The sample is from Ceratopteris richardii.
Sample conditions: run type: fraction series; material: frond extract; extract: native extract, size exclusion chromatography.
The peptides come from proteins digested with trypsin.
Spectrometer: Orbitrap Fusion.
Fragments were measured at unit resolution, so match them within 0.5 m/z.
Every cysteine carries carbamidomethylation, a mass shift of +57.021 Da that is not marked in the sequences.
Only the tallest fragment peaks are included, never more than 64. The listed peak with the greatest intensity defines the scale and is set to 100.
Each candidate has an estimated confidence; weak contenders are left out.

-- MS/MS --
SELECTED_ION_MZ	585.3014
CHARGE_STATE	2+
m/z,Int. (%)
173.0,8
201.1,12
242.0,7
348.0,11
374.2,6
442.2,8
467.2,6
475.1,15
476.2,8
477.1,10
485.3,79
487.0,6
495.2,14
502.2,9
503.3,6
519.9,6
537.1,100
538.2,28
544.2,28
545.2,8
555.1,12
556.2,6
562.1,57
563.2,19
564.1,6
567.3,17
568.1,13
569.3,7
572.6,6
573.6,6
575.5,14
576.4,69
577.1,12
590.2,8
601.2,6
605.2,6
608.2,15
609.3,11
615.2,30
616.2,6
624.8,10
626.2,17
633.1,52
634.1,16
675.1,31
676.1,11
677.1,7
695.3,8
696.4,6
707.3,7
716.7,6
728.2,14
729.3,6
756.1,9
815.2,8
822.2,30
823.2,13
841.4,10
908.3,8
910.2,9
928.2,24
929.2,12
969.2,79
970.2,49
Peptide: TVFFLSNEGR
ID confidence: 0.99
Chemical formula: C53H80N14O16
Backbone bonds with an ion: 5 of 9
Assigned peaks:
* 173.0 = a(2)
* 201.1 = b(2)
* 348.0 = b(3)
* 467.2 = a(4)
* 475.1 = y(4)
* 477.1 = b(4)-H2O
* 485.3 = y(8)²⁺
* 495.2 = b(4)
* 544.2 = y(5)-H2O
* 545.2 = y(5)-H2O 13C
* 562.1 = y(5)
* 563.2 = y(5) 13C
* 576.4 = precursor-H2O²⁺
* 590.2 = b(5)-H2O
* 608.2 = b(5)
* 675.1 = y(6)
* 676.1 = y(6) 13C
* 695.3 = b(6)
* 822.2 = y(7)
* 823.2 = y(7) 13C
* 969.2 = y(8)
* 970.2 = y(8) 13C